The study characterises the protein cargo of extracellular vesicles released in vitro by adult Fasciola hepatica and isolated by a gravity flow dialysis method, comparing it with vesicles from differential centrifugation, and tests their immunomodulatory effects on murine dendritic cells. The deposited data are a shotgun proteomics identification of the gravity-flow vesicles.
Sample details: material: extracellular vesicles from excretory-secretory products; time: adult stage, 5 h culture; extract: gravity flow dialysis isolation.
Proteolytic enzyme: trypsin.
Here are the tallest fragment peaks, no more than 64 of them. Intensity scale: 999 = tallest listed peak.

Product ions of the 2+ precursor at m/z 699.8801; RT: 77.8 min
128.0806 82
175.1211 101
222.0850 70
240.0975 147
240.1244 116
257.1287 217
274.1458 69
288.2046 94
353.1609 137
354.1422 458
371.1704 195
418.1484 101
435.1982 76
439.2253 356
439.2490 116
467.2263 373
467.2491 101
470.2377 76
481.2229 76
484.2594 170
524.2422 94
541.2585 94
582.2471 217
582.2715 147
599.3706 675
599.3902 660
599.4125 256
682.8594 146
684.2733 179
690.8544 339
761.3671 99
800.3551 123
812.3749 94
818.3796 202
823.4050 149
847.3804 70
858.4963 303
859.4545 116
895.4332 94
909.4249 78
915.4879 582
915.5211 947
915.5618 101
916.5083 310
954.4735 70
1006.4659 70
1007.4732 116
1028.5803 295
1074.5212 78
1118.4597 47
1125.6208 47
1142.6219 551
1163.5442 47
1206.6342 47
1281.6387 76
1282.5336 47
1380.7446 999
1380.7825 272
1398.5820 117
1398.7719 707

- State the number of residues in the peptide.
  The peptide is 12 residues long.

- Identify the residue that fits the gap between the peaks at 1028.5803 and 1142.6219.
  Here the gap is 114.0416, a match for asparagine (N) with its residue mass of 114.0429.

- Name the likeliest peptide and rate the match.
  QQNIGC(cam)VPTLIR, probability 99%

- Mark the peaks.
  y(1) at 175.1211, y(2) at 288.2046, y(5) at 599.3902, y(7) at 858.4963, y(8) at 915.5211, y(9) at 1028.5803, y(10) at 1142.6219, b(2) at 257.1287, b(3) at 371.1704, b(4) at 484.2594, y(10)-NH3 at 1125.6208, b(2)-NH3 at 240.0975, b(3)-H2O at 353.1609, b(3)-NH3 at 354.1422, b(4)-NH3 at 467.2263, b(5)-NH3 at 524.2422, b(6)-NH3 at 684.2733, b(11)-H2O at 1206.6342, parent at 1398.7719